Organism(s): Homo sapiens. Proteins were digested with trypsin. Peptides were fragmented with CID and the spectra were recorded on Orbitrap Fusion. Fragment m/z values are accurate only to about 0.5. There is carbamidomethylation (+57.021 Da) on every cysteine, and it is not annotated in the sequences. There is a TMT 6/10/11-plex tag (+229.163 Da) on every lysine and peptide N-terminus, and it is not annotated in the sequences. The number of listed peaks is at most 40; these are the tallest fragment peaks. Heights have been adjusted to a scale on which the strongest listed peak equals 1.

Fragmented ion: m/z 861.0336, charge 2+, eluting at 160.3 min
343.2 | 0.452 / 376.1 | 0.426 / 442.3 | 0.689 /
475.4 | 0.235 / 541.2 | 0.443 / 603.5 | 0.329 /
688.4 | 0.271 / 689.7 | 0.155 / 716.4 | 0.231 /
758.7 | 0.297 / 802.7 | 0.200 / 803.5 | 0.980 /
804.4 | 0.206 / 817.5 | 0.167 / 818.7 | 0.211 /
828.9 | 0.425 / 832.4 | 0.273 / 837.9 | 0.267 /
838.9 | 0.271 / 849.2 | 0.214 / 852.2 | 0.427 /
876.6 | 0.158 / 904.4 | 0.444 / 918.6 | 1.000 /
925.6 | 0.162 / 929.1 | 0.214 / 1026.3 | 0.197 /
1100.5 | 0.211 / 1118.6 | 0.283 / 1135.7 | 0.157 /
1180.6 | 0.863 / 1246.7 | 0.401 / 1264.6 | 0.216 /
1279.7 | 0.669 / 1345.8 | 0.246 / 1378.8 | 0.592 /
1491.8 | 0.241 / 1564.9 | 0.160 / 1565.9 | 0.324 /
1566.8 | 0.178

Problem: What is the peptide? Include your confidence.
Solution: LVVFDTTLQVK [99%]

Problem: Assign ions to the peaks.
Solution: y_1 at 376.1, y_2 at 475.4, y_3 at 603.5, y_4 at 716.4, y_5 at 817.5, y_6 at 918.6, y_8 at 1180.6, y_9 at 1279.7, y_10 at 1378.8, b_1 at 343.2, b_2 at 442.3, b_3 at 541.2, b_4 at 688.4, b_5 at 803.5, b_6 at 904.4, b_8 at 1118.6, b_9 at 1246.7, b_10 at 1345.8, b_8-H2O at 1100.5, precursor-H2O^2 at 852.2, b_5 isotope at 804.4

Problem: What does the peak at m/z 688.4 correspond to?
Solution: m/z 688.4 represents b_4, namely the first 4 residues (LVVF), charge 1+.

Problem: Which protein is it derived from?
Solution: 5'-AMP-activated protein kinase subunit gamma-2 (PRKAG2, Q9UGJ0), residues 280 to 290.

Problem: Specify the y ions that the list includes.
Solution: y1, y2, y3, y4, y5, y6, y8, y9 and y10.

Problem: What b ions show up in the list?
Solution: b1, b2, b3, b4, b5, b6, b8, b9 and b10.